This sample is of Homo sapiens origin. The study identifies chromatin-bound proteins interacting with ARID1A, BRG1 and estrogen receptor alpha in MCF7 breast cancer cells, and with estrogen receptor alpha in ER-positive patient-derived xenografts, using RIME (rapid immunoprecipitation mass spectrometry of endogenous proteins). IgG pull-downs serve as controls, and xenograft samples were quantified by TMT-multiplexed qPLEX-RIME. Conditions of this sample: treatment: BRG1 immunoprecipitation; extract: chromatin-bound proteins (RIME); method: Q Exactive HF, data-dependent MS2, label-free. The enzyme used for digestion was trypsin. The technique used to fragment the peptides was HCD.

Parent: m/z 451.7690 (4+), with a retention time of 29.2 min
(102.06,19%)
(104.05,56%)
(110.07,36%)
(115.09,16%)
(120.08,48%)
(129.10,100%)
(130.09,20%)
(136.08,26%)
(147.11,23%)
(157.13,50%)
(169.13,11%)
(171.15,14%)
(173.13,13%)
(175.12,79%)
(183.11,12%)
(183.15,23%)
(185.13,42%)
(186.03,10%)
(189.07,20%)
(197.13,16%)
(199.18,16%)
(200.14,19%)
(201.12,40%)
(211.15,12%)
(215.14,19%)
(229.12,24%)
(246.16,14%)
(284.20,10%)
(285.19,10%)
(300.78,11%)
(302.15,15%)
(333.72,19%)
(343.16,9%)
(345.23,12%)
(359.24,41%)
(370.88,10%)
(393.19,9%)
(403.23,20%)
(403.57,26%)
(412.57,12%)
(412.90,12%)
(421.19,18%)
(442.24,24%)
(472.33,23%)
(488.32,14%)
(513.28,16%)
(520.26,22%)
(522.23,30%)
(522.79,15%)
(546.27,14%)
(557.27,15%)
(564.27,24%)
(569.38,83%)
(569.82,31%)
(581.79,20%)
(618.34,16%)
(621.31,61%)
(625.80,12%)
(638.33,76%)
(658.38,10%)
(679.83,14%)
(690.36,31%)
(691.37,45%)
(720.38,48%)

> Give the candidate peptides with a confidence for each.
* GLRN[Deamidated]DKDKPLPPLLAR	highly likely

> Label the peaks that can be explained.
y1 175.12, y2 246.16, y3 359.24, y4 472.33, y5 569.38, y5^2+ 285.19, y6^2+ 333.72, b4 442.24, b5 557.27, b9^2+ 513.28, b10^2+ 569.82, b11^2+ 618.34, b11^3+ 412.57, b11^3+ iso1 412.90

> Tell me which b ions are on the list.
b4, b5, b9, b10 and b11.

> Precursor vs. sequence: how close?
By calculation the m/z is 451.7664, which means an error of +5.7 ppm.

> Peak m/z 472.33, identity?
m/z 472.33 is y4: the last 4 residues (LLAR), charge 1+.

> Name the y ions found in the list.
y1, y2, y3, y4, y5 and y6.